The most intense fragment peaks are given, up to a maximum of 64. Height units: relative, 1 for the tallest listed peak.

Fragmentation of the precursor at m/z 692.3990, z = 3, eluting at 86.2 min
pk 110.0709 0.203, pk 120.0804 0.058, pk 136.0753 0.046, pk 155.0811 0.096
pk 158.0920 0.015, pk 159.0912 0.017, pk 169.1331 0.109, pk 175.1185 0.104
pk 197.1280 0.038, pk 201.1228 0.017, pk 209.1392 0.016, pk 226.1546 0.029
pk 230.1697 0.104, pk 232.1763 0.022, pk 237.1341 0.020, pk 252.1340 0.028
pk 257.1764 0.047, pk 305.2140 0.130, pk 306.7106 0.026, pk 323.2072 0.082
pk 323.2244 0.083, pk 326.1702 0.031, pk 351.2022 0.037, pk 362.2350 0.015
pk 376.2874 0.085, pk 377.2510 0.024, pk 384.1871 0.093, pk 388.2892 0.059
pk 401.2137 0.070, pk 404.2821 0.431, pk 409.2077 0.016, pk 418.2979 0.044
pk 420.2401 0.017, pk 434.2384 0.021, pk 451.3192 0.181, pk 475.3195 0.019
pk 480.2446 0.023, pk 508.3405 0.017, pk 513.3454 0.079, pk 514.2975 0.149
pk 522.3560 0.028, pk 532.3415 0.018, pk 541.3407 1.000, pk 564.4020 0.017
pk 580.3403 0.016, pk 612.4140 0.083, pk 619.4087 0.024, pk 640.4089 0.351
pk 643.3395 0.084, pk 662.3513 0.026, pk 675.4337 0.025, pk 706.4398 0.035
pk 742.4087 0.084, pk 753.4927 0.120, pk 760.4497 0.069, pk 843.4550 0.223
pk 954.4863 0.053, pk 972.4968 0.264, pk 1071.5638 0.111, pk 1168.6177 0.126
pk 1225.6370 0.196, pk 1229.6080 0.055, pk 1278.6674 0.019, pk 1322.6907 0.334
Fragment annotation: y1 = 175.1185 | y3 = 401.2137 | y4 = 514.2975 | y5 = 643.3395 | y6 = 742.4087 | y7 = 843.4550 | y8 = 972.4968 | y9 = 1071.5638 | y10 = 1168.6177 | y11 = 1225.6370 | y12 = 1322.6907 | b1 = 404.2821 | b2 = 541.3407 | b3 = 640.4089 | b4 = 753.4927 | b4 2+ = 377.2510 | y1-NH3 = 158.0920 | y3-NH3 = 384.1871 | y8-H2O = 954.4863 | a1 = 376.2874 | a2 = 513.3454 | a3 = 612.4140 | internal PG = 155.0811 | internal PV-CO = 169.1331 | internal PV = 197.1280 | internal TV = 201.1228 | internal HV-CO = 209.1392 | internal HV = 237.1341 | internal PGP = 252.1340 | internal PVE = 326.1702 | internal PGPV = 351.2022 | internal PGPVE = 480.2446 | imm H = 110.0709 | tag ion = 305.2140
Peptide call: (+304.21)-VHVLPGPVETVELPER
Probability correct: 99%
Modifications: a TMTpro tag on the N-terminus
Bonds covered: 14 of 15
Protein's organism: Mus musculus
Stretches of unproven order: P14-E15

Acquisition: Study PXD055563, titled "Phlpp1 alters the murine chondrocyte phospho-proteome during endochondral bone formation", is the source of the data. Origin (species): Mus musculus. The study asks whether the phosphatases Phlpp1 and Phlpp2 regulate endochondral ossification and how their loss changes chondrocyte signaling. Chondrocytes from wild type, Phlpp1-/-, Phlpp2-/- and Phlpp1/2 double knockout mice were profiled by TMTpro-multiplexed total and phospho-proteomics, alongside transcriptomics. The protease used was trypsin. Mass spectrometer: Orbitrap Fusion Lumos.